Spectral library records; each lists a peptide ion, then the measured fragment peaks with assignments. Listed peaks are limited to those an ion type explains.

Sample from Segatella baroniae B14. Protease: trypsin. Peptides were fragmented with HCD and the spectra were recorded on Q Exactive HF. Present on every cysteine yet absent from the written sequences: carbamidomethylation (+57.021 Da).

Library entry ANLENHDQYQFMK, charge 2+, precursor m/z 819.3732
120.0810 39.9 <immonium F>,
129.1024 43.1 <y1-18>,
130.0861 30.3 <y1-17>,
136.0757 76.5 <immonium Y>,
147.1127 58.1 <y1>,
169.0608 19.0 <b2-17>,
186.0872 100.0 <b2>,
278.1530 65.3 <y2>,
299.1708 35.9 <b3>,
425.2212 68.4 <y3>,
536.2552 13.4 <y4-17>,
548.7450 13.8 <y8^2>,
553.2787 21.0 <y4>,
598.7502 12.7 <b10-17^2>,
605.7684 23.3 <y9^2>,
607.2678 14.8 <b10^2>,
651.3215 18.2 <a6>,
661.2857 13.7 <y10-18^2>,
661.7787 13.6 <y10-17^2>,
670.2894 13.0 <y10^2>,
679.3182 18.1 <b6>,
716.3438 26.9 <y5>,
726.8320 38.9 <y11^2>,
783.8516 15.1 <y12^2>,
794.3424 35.0 <b7>,
810.3610 20.1 <precursor-18^2>,
810.8612 48.9 <precursor-17^2>,
827.3711 11.9 <y6-17>,
844.4001 34.1 <y6>,
905.3772 15.0 <b8-17>,
922.4003 42.0 <b8>,
959.4280 55.6 <y7>,
1068.4362 14.7 <b9-17>,
1085.4639 50.8 <b9>,
1096.4872 49.9 <y8>,
1193.5015 13.7 <y9-17>,
1196.5031 19.6 <b10-17>,
1210.5312 57.9 <y9>,
1213.5231 64.6 <b10>,
1339.5739 30.6 <y10>,
1343.5710 13.3 <b11-17>,
1360.5872 34.1 <b11>,
1491.6337 11.8 <b12>
Conf.: confident

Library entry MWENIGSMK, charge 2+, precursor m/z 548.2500
84.0448 6.0 <immonium E-18>,
84.0811 10.4 <immonium K-17>,
86.0968 39.0 <immonium L/I>,
104.0530 73.8 <immonium M>,
129.1021 18.5 <y1-18>,
130.0862 7.1 <y1-17>,
147.1126 15.6 <y1>,
159.0913 41.1 <immonium W>,
200.1387 4.0 <NI-28 internal>,
226.0814 3.4 <EN-18 internal>,
228.1335 5.0 <NI internal>,
244.0922 12.8 <EN internal>,
278.1523 11.5 <y2>,
290.1313 100.0 <a2>,
316.1284 6.5 <WE internal>,
318.1245 20.2 <b2>,
339.1643 4.3 <ENI-18 internal>,
357.1755 5.9 <ENI internal>,
365.1844 14.2 <y3>,
404.1953 5.0 <y4-18>,
422.2056 38.6 <y4>,
430.1717 5.8 <WEN internal>,
447.1657 3.2 <b3>,
474.2157 8.6 <y8-17^2>,
535.2903 18.8 <y5>,
632.3055 4.8 <y6-17>,
649.3329 29.9 <y6>,
760.3642 17.8 <y7-18>,
778.3748 70.8 <y7>,
964.4533 25.0 <y8>
Conf.: confident

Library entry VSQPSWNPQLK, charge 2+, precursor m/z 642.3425
101.0715 84.0 <immonium Q>,
129.1026 13.7 <y1-18>,
130.0867 9.8 <y1-17>,
147.1132 18.9 <y1>,
159.0927 5.5 <immonium W>,
159.1136 7.1 <a2>,
169.0976 10.7 <b2-18>,
187.1087 6.6 <b2>,
260.1972 12.5 <y2>,
297.1564 21.9 <b3-18>,
339.2038 7.3 <PQL internal>,
340.1641 2.9 <NPQ internal>,
540.2867 25.2 <y9-18^2>,
599.3547 20.7 <y5>,
710.3278 4.4 <PSWNPQ internal>,
785.4330 12.8 <y6>,
872.4648 15.2 <y7>,
951.5079 3.6 <y8-18>,
969.5174 100.0 <y8>,
1080.5485 4.8 <y9-17>
Conf.: confident

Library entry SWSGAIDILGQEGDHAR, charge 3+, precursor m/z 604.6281
129.0662 4.8 <GA internal>,
145.0611 6.9 <SG internal>,
159.0914 17.8 <immonium W>,
175.1189 8.9 <y1>,
201.1226 10.8 <ID-28 internal>,
216.0972 19.2 <SGA internal>,
229.1179 11.6 <ID internal>,
242.1496 5.0 <GAI internal>,
246.1237 60.1 <a2>,
274.1185 26.2 <b2>,
300.1571 5.7 <AID internal>,
329.1816 10.4 <SGAI internal>,
342.2041 5.2 <IDI internal>,
357.1769 8.9 <GAID internal>,
383.2149 29.1 <y3>,
435.1952 6.5 <y8^2>,
491.7408 9.3 <y9^2>,
539.2799 4.6 <y10-18^2>,
548.2804 5.8 <y10^2>,
555.2640 19.2 <y5>,
684.3055 20.4 <y6>,
769.8788 9.9 <y15^2>,
812.3681 14.2 <y7>,
852.3577 8.8 <y8-17>,
869.3857 100.0 <y8>,
965.4399 5.8 <y9-17>,
982.4695 65.5 <y9>,
1095.5542 17.6 <y10>,
1210.5823 29.7 <y11>
Conf.: confident

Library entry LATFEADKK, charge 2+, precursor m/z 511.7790
74.0606 6.1 <immonium T>,
84.0451 4.8 <immonium E-18>,
84.0813 20.1 <immonium K-17>,
86.0969 100.0 <immonium L/I>,
101.1077 2.4 <immonium K>,
120.0809 8.1 <immonium F>,
129.1023 35.9 <y1-18>,
130.0865 7.4 <y1-17>,
145.0970 3.2 <AT-28 internal>,
147.1128 15.7 <y1>,
157.1335 60.0 <a2>,
173.0922 7.2 <AT internal>,
185.1284 46.1 <b2>,
221.1283 26.5 <TF-28 internal>,
231.1130 4.0 <TF-18 internal>,
244.1289 7.5 <DK internal>,
249.1231 13.4 <TF internal>,
257.1973 5.2 <y2-18>,
258.1795 2.3 <a3>,
268.1653 5.8 <b3-18>,
275.2076 36.5 <y2>,
277.1180 5.5 <FE internal>,
286.1762 8.3 <b3>,
298.1030 2.6 <EAD-18 internal>,
315.1661 3.6 <ADK internal>,
316.1142 3.8 <EAD internal>,
348.1538 2.6 <FEA internal>,
369.1945 6.1 <y6^2>,
378.1660 5.6 <TFE internal>,
390.2356 5.8 <y3>,
410.7136 6.4 <y7-18^2>,
419.7188 12.0 <y7^2>,
446.2321 8.4 <y8-18^2>,
449.2031 4.0 <ATFE internal>,
455.2373 8.0 <y8^2>,
461.2720 15.8 <y4>,
463.1820 4.5 <FEAD internal>,
502.7734 5.8 <precursor-18^2>,
572.3049 7.3 <y5-18>,
590.3146 27.5 <y5>,
730.3420 2.0 <b7-18>,
737.3828 23.1 <y6>,
820.4181 3.3 <y7-18>,
838.4304 36.5 <y7>,
891.4581 3.6 <y8-18>,
909.4677 14.2 <y8>
Conf.: confident

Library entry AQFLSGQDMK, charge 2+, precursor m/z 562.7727
84.0450 6.9 <immonium Q-17>,
84.0814 10.7 <immonium K-17>,
86.0971 26.9 <immonium L/I>,
101.0714 9.5 <immonium Q>,
104.0533 2.4 <immonium M>,
120.0811 20.1 <immonium F>,
129.1025 14.6 <y1-18>,
130.0865 6.4 <y1-17>,
147.1130 14.8 <y1>,
172.1083 6.7 <a2>,
183.0766 48.8 <b2-17>,
183.1133 2.4 <LS-18 internal>,
200.1032 100.0 <b2>,
201.1241 4.0 <LS internal>,
233.1650 11.3 <FL-28 internal>,
244.0924 3.4 <QD internal>,
260.1438 2.5 <y2-18>,
261.1600 6.0 <FL internal>,
273.1186 3.4 <SGQ internal>,
278.1534 23.1 <y2>,
301.1153 5.5 <GQD internal>,
330.1446 5.2 <b3-17>,
347.1715 23.0 <b3>,
388.1464 12.9 <SGQD internal>,
393.1808 12.5 <y3>,
518.2514 5.8 <y9-18^2>,
521.2403 3.3 <y4>,
578.2608 18.3 <y5>,
647.2816 2.9 <y6-18>,
665.2931 54.1 <y6>,
760.3660 2.5 <y7-18>,
778.3776 29.5 <y7>,
925.4460 48.7 <y8>,
1036.4790 4.6 <y9-17>
Conf.: confident